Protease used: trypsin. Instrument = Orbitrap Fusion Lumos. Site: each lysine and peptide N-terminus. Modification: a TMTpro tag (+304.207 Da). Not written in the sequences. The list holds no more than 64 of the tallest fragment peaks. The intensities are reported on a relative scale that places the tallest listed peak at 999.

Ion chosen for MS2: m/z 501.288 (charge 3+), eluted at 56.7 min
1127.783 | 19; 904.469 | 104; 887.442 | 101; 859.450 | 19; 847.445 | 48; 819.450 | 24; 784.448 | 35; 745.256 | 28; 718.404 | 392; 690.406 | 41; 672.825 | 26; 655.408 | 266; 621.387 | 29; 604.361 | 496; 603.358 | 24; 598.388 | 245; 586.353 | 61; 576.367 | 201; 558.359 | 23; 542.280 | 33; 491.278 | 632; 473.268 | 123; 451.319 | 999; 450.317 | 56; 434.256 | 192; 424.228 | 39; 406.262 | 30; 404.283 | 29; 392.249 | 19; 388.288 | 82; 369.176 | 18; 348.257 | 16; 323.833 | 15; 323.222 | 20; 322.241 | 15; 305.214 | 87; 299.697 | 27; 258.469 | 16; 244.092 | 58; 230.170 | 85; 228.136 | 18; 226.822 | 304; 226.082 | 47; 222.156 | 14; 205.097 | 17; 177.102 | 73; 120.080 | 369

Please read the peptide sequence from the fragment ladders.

The precursor at m/z 501.288 with charge 3+ has a neutral mass of 1500.842 Da.

The y ions, taken from the C-terminus, build up from water plus a proton (19.018):
y1 451.319: +432.301 = K(+304.21)
y2 598.388: +147.069 = F
y3 655.408: +57.020 = G
y4 784.448: +129.040 = E
Step from the last y ion to MH+: 717.40 = unidentified residues

b ions: N-terminus first, starting mass one proton (1.007):
b1 434.256: +433.249 = E with the terminal +304.21
b2 491.278: +57.022 = G
b3 604.361: +113.083 = L/I
b4 718.404: +114.043 = N
b5 847.445: +129.041 = E
b6 904.469: +57.024 = G
From the last b ion to the whole peptide (MH+, less water): 579.37 = a mass that would fit F + K(+304.21)

Match: EGLNEGFK, calculated mass 1500.843 Da. The mass differences alone cannot distinguish L from I.

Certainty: 0.99
Assignments: imm F at 120.080, int GF-CO at 177.102, int GF at 205.097, int NE-H2O at 226.082, int LN at 228.136, int NE at 244.092, y2 2+ at 299.697, tag ion at 305.214, a1 at 406.262, b1 at 434.256, y1 at 451.319, b2-H2O at 473.268, b2 at 491.278, a3 at 576.367, b3-H2O at 586.353, y2 at 598.388, b3 at 604.361, y3 at 655.408, a4 at 690.406, b4 at 718.404, y4 at 784.448, a5 at 819.450, b5 at 847.445, b6-NH3 at 887.442, b6 at 904.469